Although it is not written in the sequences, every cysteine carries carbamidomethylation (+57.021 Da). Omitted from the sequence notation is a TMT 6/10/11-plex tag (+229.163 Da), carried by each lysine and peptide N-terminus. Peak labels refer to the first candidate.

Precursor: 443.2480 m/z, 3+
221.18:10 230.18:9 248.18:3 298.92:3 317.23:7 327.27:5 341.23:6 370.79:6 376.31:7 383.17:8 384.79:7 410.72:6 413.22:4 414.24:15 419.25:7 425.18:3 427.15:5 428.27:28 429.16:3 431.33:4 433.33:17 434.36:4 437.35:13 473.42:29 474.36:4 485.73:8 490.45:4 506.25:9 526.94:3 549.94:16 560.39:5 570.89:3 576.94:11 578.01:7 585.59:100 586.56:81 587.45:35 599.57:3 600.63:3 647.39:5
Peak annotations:
384.79	y(5)++
428.27	y(6)++ +S
506.25	y(7)++ +R
317.23	b(1)+ +S
473.42	b(2)+ +R
560.39	b(3)+ +S
437.35	precursor-H2O+++
474.36	b(2)+ isotope
Putative IDs:
- SRSHRYHR, probability 0.95
Modifications: only the fixed ones; Calculated monoisotopic mass: 1326.7220 Da; Precursor mass error: +0.1 ppm; Explained intensity: 20%; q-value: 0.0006; Protein: Arginine/serine-rich protein 1 (Rsrp1, Q3UC65); Protein positions: 98-105; Measured neutral mass: 1326.722 Da

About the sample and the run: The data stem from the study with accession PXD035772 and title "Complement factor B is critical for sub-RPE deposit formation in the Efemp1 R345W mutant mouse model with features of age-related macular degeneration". Organism(s): Mus musculus. Peptides were produced with trypsin as the protease. Recorded with CID fragmentation (instrument: Orbitrap Fusion Lumos). MS2 resolution: low (0.5 m/z tolerance).